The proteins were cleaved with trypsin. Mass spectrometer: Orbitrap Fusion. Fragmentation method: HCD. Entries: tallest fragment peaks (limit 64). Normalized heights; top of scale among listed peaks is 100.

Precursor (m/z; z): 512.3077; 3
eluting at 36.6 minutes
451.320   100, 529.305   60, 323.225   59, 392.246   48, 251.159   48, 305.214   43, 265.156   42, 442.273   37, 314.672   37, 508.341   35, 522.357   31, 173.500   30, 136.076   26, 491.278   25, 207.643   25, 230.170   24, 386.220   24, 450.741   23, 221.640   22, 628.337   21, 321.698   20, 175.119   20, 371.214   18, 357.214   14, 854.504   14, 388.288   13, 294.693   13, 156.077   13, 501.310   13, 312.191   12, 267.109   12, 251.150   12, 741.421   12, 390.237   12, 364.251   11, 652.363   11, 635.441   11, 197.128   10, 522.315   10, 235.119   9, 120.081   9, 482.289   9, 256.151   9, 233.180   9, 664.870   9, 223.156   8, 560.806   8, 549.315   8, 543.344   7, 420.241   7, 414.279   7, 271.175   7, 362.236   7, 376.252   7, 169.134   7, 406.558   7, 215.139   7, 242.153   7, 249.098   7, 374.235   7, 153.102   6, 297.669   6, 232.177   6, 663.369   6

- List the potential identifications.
  (tmtpro)-SHLEELAK(tmtpro) (prob. 0.99)

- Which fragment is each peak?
  451.320 y(1); 529.305 b(2); 392.246 b(1); 305.214 cleaved tag; 265.156 b(2)^2+; 522.357 y(2); 386.220 b(4)^2+; 450.741 b(5)^2+; 321.698 b(3)^2+; 501.310 a(2); 364.251 a(1); 635.441 y(3); 256.151 b(2)-H2O^2+; 374.235 y(4)-NH3^2+

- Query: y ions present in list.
  y1, y2 and y3.